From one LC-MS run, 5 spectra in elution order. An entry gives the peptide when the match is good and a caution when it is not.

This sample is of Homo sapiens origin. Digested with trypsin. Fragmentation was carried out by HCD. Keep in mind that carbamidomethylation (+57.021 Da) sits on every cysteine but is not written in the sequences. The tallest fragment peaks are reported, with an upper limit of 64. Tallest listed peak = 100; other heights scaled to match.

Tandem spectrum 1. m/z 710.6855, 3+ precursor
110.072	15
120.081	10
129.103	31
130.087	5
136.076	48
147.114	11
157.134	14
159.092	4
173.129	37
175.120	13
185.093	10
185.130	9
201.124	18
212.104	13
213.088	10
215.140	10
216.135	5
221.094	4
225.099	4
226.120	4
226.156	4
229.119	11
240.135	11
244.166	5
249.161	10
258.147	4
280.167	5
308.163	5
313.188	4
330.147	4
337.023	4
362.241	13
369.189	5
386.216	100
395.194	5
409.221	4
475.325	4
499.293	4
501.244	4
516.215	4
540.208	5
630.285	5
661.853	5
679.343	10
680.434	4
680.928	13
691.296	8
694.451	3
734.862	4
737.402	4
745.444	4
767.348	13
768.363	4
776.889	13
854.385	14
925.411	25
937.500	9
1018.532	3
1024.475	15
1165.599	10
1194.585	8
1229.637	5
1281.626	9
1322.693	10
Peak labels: 386.216 = y3; 136.076 = imm Y; 173.129 = int. LS-28; 925.411 = y8; 201.124 = int. LS; 110.072 = imm H; 1024.475 = y9; 157.134 = a2; 854.385 = y7; 767.348 = y6; 212.104 = int. PN; 175.120 = y1; 776.889 = y15(2+); 240.135 = int. LSG-18; 215.140 = int. TL; 185.093 = int. DP-28; 213.088 = int. DP; 1281.626 = y12; 185.130 = b2; 1194.585 = y11; 630.285 = y5; 369.189 = y3-17; 501.244 = y4; 258.147 = int. LSG; 313.188 = b3; 225.099 = int. SH; 221.094 = int. YG
Interpretation: LAQTYGTLSGLVASHEDPNR as its M+1 isotope [0.60]; LAQ[Deamidated]TYGTLSGLVASHEDPNR [0.30]
Protein match: EMILIN-3 (EMILIN3, Q9NT22)

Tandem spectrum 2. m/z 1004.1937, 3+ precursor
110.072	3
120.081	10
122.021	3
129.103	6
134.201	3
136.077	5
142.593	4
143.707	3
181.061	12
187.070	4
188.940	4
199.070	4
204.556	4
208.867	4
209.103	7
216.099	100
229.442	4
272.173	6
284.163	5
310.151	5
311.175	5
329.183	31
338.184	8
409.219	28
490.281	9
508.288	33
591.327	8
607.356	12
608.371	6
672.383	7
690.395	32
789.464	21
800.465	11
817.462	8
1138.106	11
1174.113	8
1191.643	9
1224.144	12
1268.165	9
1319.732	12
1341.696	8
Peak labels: 216.099 = b2; 329.183 = b3; 1224.144 = y22(2+); 1319.732 = y11; 1138.106 = y20(2+); 800.465 = y7; 120.081 = imm F; 1191.643 = y10; 129.103 = y1-18; 311.175 = b3-18; 136.077 = imm Y; 199.070 = b2-17; 187.070 = int. EG
Interpretation: SQIFSTASDNQPTVTIKVYEGERPLTK as its M+1 isotope [0.90]
Chemical formula: C132H213N35O45 | Monoisotopic mass: 3008.5455 Da | Share of listed intensity explained: 46% | Protein match: Endoplasmic reticulum chaperone BiP (HSPA5, P11021) | Order not fixed by the main ion series: S1-Q2, F4-S5, T6-A7, S8-I16, V18-E20, G21-K27

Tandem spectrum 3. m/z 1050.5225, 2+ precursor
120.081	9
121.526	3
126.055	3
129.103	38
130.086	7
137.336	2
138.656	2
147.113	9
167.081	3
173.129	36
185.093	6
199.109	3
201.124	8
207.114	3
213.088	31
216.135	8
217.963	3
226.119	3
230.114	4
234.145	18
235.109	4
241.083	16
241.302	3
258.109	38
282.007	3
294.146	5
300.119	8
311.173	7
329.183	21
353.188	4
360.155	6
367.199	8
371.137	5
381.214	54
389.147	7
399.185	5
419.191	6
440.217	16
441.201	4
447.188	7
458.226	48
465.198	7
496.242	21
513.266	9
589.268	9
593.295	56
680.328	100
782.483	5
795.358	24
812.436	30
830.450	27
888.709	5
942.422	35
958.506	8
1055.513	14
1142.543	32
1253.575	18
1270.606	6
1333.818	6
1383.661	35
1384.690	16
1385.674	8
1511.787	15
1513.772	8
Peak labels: 680.328 = y6; 593.295 = y5; 381.214 = y3; 458.226 = b4; 258.109 = int. QE; 129.103 = y1-18; 173.129 = a2; 942.422 = y8; 1142.543 = y10; 213.088 = int. PD; 812.436 = b7-18; 830.450 = b7; 795.358 = y7; 329.183 = b3; 496.242 = y4; 1253.575 = y11-17; 234.145 = y2; 440.217 = b4-18; 1511.787 = y13; 1055.513 = y9; 147.113 = y1; 589.268 = b5; 120.081 = imm F; 216.135 = y2-18; 300.119 = int. DSP; 201.124 = b2; 958.506 = b8; 389.147 = int. QEM; 311.173 = b3-18; 130.086 = y1-17; 447.188 = int. FDSP; 1270.606 = y11; 360.155 = int. PDF; 185.093 = int. SP; 371.137 = int. QEM-18; 230.114 = int. QE-28; 441.201 = b4-17; 235.109 = int. FS; 167.081 = int. SP-18; 207.114 = int. FS-28
Interpretation: SLQEMKLQSLFDSPDFSK [0.99]
Chemical formula: C93H146N22O31S | Monoisotopic mass: 2099.0245 Da | Share of listed intensity explained: 83% | Protein match: Pigment epithelium-derived factor (SERPINF1, P36955) | Order not fixed by the main ion series: S1-L2, K6-L7

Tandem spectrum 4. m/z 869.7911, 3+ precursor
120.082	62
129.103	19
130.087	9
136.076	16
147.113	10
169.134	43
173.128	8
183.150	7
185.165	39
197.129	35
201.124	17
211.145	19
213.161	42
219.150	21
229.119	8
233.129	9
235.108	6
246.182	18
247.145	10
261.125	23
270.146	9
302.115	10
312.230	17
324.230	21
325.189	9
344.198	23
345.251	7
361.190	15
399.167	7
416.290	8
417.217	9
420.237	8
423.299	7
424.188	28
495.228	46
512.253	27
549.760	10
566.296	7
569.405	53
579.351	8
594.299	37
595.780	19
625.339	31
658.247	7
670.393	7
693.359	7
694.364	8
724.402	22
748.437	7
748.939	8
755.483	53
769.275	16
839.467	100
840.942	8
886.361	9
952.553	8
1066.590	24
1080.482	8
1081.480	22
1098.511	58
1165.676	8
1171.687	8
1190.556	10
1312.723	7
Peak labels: 839.467 = y7; 120.082 = imm F; 1098.511 = b10; 495.228 = int. PYYA; 213.161 = b2; 185.165 = a2; 424.188 = int. PYY; 1066.590 = y9; 344.198 = int. PVF; 1081.480 = b10-17; 129.103 = y1-18; 246.182 = y2; 312.230 = b3; 136.076 = imm Y; 361.190 = int. FVN; 147.113 = y1; 325.189 = int. NLP; 130.087 = y1-17; 416.290 = y4; 579.351 = y5; 1165.676 = y10; 420.237 = y7(2+); 952.553 = y8; 173.128 = y3(2+); 694.364 = int. PYYAVV M+1; 1312.723 = y11; 693.359 = int. PYYAVV; 670.393 = int. PVFVNL; 345.251 = y3
Interpretation: VIVEDQNDNAPVFVNLPYYAVVK as its M+1 isotope [0.90]
Chemical formula: C121H184N28O36 | Monoisotopic mass: 2605.3428 Da | Share of listed intensity explained: 51% | Protein match: Protocadherin Fat 1 (FAT1, Q14517) | Order not fixed by the main ion series: V1-I2, E4-A10, P11-V12, P17-Y18

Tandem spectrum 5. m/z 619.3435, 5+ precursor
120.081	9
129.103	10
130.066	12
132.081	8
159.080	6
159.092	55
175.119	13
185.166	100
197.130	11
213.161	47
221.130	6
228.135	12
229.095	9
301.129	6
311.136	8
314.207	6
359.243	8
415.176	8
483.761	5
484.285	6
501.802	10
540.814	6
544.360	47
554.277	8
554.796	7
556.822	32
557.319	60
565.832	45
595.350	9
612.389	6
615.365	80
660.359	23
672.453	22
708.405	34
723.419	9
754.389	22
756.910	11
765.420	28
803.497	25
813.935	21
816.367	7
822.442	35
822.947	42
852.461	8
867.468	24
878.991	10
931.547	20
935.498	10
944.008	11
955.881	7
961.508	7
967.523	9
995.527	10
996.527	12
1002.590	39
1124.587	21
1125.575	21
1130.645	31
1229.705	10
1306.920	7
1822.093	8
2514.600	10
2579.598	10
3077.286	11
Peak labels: 185.166 = a2; 615.365 = y11(2+); 557.319 = y10-17(2+); 159.092 = imm W; 544.360 = y5; 213.161 = b2; 565.832 = y10(2+); 822.947 = y14(2+) M+1; 1002.590 = y9; 822.442 = y14(2+); 708.405 = y12(2+); 1130.645 = y10; 765.420 = y13(2+); 803.497 = y7; 660.359 = b12-17(2+); 672.453 = y6; 813.935 = y14-17(2+); 931.547 = y8; 175.119 = y1; 228.135 = int. IN; 756.910 = y13-17(2+); 501.802 = y9(2+); 878.991 = y15(2+); 1229.705 = y11; 595.350 = b11-18(2+); 723.419 = int. PRLDLQ; 229.095 = int. NN; 415.176 = int. NNW; 359.243 = y3; 314.207 = b3; 301.129 = int. NW
Interpretation: VLTGNPRLDLQEINNWVQAQMKGKLAR [0.99]
Chemical formula: C135H226N42O39S | Monoisotopic mass: 3091.6713 Da | Share of listed intensity explained: 71% | Protein match: Pigment epithelium-derived factor (SERPINF1, P36955) | Order not fixed by the main ion series: V1-L2, G4-E12, G23-K24, L25-A26